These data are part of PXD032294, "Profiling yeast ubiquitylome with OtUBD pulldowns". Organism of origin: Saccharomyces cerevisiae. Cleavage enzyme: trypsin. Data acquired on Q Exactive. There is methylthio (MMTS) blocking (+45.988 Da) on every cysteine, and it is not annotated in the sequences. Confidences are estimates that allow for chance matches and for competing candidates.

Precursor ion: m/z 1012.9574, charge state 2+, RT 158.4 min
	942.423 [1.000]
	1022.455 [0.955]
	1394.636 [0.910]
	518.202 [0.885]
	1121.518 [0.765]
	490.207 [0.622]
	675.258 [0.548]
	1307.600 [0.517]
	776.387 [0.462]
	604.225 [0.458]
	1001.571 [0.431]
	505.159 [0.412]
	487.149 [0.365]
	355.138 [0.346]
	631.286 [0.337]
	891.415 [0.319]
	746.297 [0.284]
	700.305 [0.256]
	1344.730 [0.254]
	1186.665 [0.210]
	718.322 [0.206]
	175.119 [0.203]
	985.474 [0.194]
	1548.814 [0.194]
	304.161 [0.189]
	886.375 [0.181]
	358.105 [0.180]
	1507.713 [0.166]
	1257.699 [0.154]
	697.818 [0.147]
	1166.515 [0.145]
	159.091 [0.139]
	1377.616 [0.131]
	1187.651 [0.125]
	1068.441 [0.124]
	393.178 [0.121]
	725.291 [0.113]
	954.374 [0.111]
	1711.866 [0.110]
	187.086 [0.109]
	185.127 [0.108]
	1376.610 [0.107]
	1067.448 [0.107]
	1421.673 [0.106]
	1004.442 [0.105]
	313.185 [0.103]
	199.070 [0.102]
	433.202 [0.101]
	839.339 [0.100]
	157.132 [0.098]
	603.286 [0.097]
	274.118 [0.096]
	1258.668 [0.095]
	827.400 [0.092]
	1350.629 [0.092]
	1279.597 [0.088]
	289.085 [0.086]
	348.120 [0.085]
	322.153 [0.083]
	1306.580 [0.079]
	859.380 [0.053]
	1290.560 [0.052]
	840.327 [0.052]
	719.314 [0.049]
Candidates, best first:
- [Gln->pyro-Glu]-QGWYLSWVMDTNKEER, 99%
Modified residues: cyclisation to pyroglutamate on the N-terminus
Chemical formula: C91H129N23O28S
Monoisotopic mass: 2023.9098 Da
Mass error: -4.7 ppm
Backbone bonds with an ion: 11 of 15
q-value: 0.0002
Protein: Eukaryotic peptide chain release factor GTP-binding subunit (SUP35, P05453)
Protein positions: 305-320
Precursor neutral mass: 2023.900 Da
Order taken from the database: Q1-W3, T11-K13
Ions assigned:
ion	m/z
imm(W)	159.09
y_1	175.12
int(SW)	274.12
y_2	304.16
int(MDT)	348.12
b_3	355.14
y_3	433.20
a_4	490.21
b_4	518.20
a_5	603.29
b_5	631.29
y_11++	697.82
b_6-H2O	700.31
b_6	718.32
y_6	776.39
b_7-H2O	886.38
y_7	891.42
p-NH3++	1004.44
y_8	1022.46
y_9	1121.52
y_10-NH3	1290.56
y_10	1307.60
y_11-H2O	1376.61
y_11-NH3	1377.62
y_11	1394.64
y_12	1507.71